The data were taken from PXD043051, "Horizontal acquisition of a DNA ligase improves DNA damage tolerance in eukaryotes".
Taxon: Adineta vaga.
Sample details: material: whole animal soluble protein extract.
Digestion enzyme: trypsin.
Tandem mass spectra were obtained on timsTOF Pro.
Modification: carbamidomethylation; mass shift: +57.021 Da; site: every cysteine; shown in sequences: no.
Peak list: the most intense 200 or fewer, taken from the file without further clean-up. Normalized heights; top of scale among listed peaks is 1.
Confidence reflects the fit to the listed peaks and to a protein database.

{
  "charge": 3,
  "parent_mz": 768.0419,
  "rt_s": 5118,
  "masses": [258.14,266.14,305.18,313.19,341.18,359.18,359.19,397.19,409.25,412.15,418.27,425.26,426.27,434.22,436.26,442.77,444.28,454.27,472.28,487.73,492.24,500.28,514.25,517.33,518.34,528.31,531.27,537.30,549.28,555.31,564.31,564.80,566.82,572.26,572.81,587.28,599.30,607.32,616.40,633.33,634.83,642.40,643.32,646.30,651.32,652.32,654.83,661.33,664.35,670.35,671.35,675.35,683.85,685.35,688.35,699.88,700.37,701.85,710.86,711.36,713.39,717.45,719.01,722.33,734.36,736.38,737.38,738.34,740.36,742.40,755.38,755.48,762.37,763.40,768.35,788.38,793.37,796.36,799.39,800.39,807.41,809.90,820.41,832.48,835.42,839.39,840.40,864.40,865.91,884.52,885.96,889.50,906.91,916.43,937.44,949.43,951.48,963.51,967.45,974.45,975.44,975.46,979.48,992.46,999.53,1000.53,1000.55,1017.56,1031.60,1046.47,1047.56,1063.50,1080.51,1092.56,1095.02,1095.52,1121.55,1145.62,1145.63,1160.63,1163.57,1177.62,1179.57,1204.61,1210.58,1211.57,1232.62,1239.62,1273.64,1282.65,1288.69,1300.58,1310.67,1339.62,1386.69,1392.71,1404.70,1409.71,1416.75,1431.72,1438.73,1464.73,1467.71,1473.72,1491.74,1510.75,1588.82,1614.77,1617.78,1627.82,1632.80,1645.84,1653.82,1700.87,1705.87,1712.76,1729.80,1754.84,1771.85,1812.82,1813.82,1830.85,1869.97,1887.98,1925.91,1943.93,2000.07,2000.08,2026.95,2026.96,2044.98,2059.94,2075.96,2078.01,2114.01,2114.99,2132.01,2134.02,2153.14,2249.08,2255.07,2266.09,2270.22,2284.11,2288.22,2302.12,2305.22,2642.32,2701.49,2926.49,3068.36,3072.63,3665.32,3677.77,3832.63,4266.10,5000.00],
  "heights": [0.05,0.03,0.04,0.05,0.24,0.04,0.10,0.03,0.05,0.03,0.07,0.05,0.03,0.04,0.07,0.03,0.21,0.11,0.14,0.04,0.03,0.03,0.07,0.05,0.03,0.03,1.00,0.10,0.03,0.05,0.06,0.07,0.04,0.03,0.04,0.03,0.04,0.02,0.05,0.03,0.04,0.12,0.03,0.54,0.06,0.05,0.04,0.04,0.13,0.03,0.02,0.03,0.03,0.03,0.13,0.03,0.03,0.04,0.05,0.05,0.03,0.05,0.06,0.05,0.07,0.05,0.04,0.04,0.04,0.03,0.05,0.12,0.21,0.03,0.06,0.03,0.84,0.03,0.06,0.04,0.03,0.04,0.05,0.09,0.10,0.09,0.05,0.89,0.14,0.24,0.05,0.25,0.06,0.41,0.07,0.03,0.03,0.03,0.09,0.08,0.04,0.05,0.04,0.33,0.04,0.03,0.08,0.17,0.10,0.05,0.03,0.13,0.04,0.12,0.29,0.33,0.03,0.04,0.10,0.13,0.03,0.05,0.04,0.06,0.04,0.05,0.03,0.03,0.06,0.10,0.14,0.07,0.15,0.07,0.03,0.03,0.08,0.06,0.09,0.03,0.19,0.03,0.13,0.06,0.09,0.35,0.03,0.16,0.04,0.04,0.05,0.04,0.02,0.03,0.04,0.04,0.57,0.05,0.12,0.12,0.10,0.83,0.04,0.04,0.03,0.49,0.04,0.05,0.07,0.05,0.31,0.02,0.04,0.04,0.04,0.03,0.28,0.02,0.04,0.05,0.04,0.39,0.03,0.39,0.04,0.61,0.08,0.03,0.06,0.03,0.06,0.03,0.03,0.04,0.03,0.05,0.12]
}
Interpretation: LGSTLSEFKEFAQAFDPQMR
Certainty: 0.99
Mods: none
Calculated monoisotopic mass: 2301.1100 Da
Precursor error: -2.6 ppm
Bond coverage: 16 of 19
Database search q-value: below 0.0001
Fragment annotation: 434.22: y3+, 531.27: y4+, 646.30: y5+, 793.37: y6+, 864.40: y7+, 992.46: y8+, 1063.50: y9+, 1467.71: y12+, 734.36: y12++, 1614.77: y13+, 1830.85: y15+, 1943.93: y16+, 2044.98: y17+, 2132.01: y18+, 1095.02: y19++, 258.14: b3+, 359.19: b4+, 472.28: b5+, 688.35: b7+, 835.42: b8+, 963.51: b9+, 1092.56: b10+, 1239.62: b11+, 1310.67: b12+, 1438.73: b13+, 755.38: b14++, 1771.85: b16+, 514.25: y4-NH3+, 974.45: y8-H2O+, 975.44: y8-NH3+, 487.73: y8-H2O++, 1046.47: y9-NH3+, 1925.91: y16-H2O+, 2026.96: y17-H2O+, 2114.01: y18-H2O+, 341.18: b4-H2O+, 454.27: b5-H2O+, 710.86: b13-H2O++, 1491.74: b14-H2O+, 820.41: b15-NH3++, 444.28: a5+, 762.37: prec-NH3+++, 2302.12: prec+, 492.24: int. SEFK, 711.36: b13-H2O++ 13C, 975.46: y8-H2O+ 13C, 1095.52: y19++ 13C